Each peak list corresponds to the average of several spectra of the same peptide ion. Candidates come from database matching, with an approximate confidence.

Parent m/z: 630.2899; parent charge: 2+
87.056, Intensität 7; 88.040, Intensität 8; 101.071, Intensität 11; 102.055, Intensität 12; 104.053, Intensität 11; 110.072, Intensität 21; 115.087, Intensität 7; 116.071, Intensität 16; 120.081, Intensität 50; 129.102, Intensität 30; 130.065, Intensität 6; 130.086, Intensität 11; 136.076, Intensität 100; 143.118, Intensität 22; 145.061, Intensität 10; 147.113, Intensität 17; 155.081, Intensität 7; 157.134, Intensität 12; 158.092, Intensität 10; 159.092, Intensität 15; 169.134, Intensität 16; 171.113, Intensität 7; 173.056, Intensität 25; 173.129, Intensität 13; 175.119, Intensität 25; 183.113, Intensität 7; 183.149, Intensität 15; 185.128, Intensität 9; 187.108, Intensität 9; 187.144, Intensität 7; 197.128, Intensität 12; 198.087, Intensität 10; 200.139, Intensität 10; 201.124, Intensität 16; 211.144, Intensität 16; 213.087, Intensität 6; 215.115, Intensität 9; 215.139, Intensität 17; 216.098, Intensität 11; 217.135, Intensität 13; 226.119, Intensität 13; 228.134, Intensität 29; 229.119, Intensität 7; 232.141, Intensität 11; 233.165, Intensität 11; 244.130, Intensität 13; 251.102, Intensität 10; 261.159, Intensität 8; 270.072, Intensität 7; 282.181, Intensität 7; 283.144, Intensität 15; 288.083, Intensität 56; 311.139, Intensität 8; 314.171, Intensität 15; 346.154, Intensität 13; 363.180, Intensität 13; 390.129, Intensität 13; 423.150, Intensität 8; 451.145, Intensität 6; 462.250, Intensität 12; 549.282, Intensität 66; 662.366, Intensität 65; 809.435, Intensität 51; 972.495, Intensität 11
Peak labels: 175.119 [y1 +R], 232.141 [y2 +G], 363.180 [y3 +M], 462.250 [y4 +V], 549.282 [y5 +S], 662.366 [y6 +I], 809.435 [y7 +F], 972.495 [y8 +Y], 173.056 [b2 +DG], 288.083 [b3 +D], 451.145 [b4 +Y], 158.092 [y1-NH3], 215.115 [y2-NH3], 346.154 [y3-NH3], 270.072 [b3-H2O], 88.040 [a1], 145.061 [a2], 423.150 [a4], 173.129 [int(IS-CO)], 183.113 [int(IS-H2O)], 187.108 [int(SV)], 201.124 [int(IS)], 233.165 [int(FI-CO)], 261.159 [int(FI)], 283.144 [int(YF-CO)], 311.139 [int(YF)], 104.053 [Imm-M], 120.081 [Imm-F], 136.076 [Imm-Y]
Candidates, best first:
1. DGDYFISVMGR 99%
Calculated mass: 1258.5652 Da; Protein match: N-acetylmuramoyl-L-alanine amidase AmiB (amiB, P26365); Residues: 243-253; Taxon: Escherichia coli; Stretches of unproven order: D1-G2

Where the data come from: Source species: Escherichia coli. Frag. method: HCD.